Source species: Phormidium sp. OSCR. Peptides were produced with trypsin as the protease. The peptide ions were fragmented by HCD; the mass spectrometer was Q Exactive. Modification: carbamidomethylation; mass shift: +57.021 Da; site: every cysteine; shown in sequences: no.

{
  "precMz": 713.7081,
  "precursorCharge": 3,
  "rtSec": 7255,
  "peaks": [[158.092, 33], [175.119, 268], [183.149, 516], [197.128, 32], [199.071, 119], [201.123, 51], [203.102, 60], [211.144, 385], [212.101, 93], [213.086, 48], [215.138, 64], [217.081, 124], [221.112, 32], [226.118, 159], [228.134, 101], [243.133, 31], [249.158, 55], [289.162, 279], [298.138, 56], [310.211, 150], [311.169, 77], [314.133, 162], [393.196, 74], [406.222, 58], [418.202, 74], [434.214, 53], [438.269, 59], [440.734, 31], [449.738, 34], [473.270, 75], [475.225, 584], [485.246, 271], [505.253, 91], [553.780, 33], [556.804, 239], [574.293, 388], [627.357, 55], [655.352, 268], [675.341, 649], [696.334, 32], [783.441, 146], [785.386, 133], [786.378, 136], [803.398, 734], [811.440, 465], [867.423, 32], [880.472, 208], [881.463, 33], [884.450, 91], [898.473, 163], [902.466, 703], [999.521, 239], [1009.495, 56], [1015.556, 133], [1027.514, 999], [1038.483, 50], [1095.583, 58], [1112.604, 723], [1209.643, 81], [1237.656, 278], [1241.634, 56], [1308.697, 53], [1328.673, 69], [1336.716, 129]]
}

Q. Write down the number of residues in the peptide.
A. Number of residues: 20.

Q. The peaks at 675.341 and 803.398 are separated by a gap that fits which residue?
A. The observed gap, 128.057, agrees with the residue mass of glutamine (Q), 128.059.

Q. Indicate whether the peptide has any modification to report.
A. No reportable modification.

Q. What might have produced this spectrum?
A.
#1 NRVDGLGVSEPLVQTVGENR | 0.99

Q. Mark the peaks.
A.
m/z 1027.514: b10
m/z 803.398: y7
m/z 1112.604: y10
m/z 902.466: y8
m/z 675.341: y6
m/z 475.225: y4
m/z 183.149: internal PL-CO
m/z 811.440: b8
m/z 574.293: y5
m/z 211.144: internal PL
m/z 289.162: y2
m/z 1237.656: b12
m/z 485.246: b4
m/z 175.119: y1
m/z 655.352: b6
m/z 999.521: a10
m/z 556.804: y10^2
m/z 898.473: b9
m/z 314.133: internal SEP
m/z 310.211: internal PLV
m/z 783.441: a8
m/z 786.378: y7-NH3
m/z 785.386: y7-H2O
m/z 1015.556: y9
m/z 1336.716: b13
m/z 217.081: internal SE
m/z 199.071: internal SE-H2O
m/z 228.134: internal VQ
m/z 884.450: y8-H2O
m/z 505.253: b10-H2O^2
m/z 393.196: y7-H2O^2
m/z 418.202: y3
m/z 1328.673: y12
m/z 438.269: internal PLVQ
m/z 1095.583: y10-NH3
m/z 406.222: b8^2
m/z 1009.495: b10-H2O
m/z 1241.634: y11
m/z 627.357: a6
m/z 201.123: internal TV
m/z 449.738: b9^2
m/z 158.092: y1-NH3
m/z 553.780: b11-H2O^2
m/z 440.734: b9-H2O^2

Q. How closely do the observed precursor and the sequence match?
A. The computed m/z is 713.7099; the error is therefore -2.6 ppm.